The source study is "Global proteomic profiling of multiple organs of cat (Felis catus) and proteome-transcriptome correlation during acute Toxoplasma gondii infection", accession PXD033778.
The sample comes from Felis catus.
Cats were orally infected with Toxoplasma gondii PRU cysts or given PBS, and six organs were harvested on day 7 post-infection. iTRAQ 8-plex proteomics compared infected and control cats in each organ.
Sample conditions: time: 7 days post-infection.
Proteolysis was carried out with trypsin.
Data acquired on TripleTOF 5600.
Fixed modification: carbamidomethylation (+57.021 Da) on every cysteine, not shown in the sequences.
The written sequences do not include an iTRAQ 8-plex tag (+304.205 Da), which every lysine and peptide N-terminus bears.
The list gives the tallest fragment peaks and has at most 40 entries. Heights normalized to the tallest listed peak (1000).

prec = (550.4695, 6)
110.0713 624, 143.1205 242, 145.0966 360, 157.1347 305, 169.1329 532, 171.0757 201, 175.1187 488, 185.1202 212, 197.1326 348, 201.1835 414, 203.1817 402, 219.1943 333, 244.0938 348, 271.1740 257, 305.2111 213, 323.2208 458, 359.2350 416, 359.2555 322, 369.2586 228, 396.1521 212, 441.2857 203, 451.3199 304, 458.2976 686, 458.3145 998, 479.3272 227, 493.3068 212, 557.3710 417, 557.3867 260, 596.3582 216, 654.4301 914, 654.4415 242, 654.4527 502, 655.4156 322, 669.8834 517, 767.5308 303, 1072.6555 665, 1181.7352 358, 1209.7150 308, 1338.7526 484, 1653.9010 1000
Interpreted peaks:
* 175.1187 = y1
* 359.2350 = y3
* 458.3145 = y4
* 557.3710 = y5
* 654.4301 = y6
* 369.2586 = b1^2+
* 1072.6555 = b4
* 1209.7150 = b5
* 1338.7526 = b6
* 669.8834 = b6^2+
* 1653.9010 = b9
* 271.1740 = y2-NH3
* 441.2857 = y4-NH3
* 596.3582 = b5-H2O^2+
* 244.0938 = int(AGD)
* 110.0713 = imm. H
* 305.2111 = whole tag
Interpretation: KTFSHELSDFGLESTAGDIPVVAIR [0.90]
Mods: only the fixed ones
Calculated mass: 3296.7866 Da
Share of listed intensity explained: 52%
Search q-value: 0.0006